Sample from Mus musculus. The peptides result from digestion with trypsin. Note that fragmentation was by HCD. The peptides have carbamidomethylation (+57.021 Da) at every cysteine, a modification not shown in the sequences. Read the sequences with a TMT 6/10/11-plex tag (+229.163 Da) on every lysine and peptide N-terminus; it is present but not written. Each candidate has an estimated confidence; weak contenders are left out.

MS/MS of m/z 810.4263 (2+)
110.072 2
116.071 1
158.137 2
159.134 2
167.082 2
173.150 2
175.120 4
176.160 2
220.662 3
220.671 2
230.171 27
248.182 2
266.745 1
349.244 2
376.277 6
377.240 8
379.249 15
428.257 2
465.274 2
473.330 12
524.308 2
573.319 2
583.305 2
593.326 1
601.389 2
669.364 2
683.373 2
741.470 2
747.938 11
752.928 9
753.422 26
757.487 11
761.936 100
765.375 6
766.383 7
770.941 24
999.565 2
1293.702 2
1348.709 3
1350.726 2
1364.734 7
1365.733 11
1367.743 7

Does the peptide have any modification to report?
Yes. Modification list: phosphorylation on S3.

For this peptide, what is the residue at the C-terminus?
Lysine, symbol K.

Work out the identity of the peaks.
376.277	y(1) +K
473.330	y(2) +P
601.389	y(4) +GA
757.487	y(5) +R
379.249	y(5)++
465.274	y(7)++ +GD
377.240	b(1) +F
524.308	b(2) +F
573.319	y(9)-H3PO4++
593.326	b(3)-H3PO4
765.375	b(5)-H3PO4
349.244	a(1)
230.171	whole tag

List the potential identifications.
FFS(ph)GDRGAPK (99%)